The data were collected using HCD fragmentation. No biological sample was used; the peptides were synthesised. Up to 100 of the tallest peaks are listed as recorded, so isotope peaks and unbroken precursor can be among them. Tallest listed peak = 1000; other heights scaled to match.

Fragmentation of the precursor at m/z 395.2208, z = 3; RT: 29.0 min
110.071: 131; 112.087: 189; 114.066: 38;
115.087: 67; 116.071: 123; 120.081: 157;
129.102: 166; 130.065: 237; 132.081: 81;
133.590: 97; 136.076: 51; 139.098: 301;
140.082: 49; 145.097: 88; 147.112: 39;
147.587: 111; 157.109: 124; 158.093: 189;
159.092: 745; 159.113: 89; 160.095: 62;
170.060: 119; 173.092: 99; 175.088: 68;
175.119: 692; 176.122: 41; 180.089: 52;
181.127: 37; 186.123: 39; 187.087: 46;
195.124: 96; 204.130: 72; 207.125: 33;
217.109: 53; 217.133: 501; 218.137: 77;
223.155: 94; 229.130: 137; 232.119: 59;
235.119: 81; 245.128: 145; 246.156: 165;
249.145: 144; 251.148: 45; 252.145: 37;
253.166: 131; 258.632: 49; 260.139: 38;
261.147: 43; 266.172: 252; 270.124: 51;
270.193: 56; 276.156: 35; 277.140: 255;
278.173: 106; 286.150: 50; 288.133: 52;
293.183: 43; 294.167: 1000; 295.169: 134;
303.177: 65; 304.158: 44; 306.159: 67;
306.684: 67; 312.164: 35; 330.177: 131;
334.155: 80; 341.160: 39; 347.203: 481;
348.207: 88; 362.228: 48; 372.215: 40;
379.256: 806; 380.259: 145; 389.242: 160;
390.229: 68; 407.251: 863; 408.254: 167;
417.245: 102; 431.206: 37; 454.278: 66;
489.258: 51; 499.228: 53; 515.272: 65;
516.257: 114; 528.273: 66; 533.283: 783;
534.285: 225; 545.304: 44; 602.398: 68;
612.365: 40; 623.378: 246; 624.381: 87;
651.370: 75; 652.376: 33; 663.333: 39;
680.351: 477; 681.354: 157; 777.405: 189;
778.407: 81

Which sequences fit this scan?
RHIPFWTAR
ID confidence: 99%
Also possible: none close

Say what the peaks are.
[(110.071, "imm. H"), (112.087, "imm. R-17"), (120.081, "imm. F"), (145.097, "TA-28 internal"), (147.587, "b2^2+"), (157.109, "y1-18"), (158.093, "y1-17"), (159.092, "imm. W"), (160.095, "imm. W isotope"), (173.092, "TA internal"), (175.119, "y1"), (176.122, "y1 isotope"), (195.124, "b3-18^2+"), (204.130, "b3^2+"), (217.133, "PF-28 internal"), (218.137, "PF-28 internal isotope"), (223.155, "HI-28 internal"), (229.130, "y2-17"), (245.128, "PF internal"), (246.156, "y2"), (251.148, "HI internal"), (258.632, "y4-17^2+"), (260.139, "WT-28 internal"), (266.172, "a2"), (270.124, "WT-18 internal"), (276.156, "b2-18"), (277.140, "b2-17"), (288.133, "WT internal"), (294.167, "b2"), (295.169, "b2 isotope"), (306.159, "FW-28 internal"), (330.177, "y3-17"), (334.155, "FW internal"), (347.203, "y3"), (348.207, "y3 isotope"), (379.256, "a3"), (380.259, "a3 isotope"), (389.242, "b3-18"), (390.229, "b3-17"), (407.251, "b3"), (408.254, "b3 isotope"), (431.206, "PFW internal"), (515.272, "y4-18"), (516.257, "y4-17"), (533.283, "y4"), (534.285, "y4 isotope"), (623.378, "a5"), (624.381, "a5 isotope"), (651.370, "b5"), (652.376, "b5 isotope"), (680.351, "y5"), (681.354, "y5 isotope"), (777.405, "y6"), (778.407, "y6 isotope")]

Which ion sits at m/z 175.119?
At m/z 175.119: y1, corresponding to the last residue (R), charge 1+.

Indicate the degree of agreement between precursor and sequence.
The deviation from the calculated m/z of 395.2210 is -0.4 ppm.

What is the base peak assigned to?
The annotation at m/z 294.167 is b2, which stands for the first 2 residues (RH), charge 1+.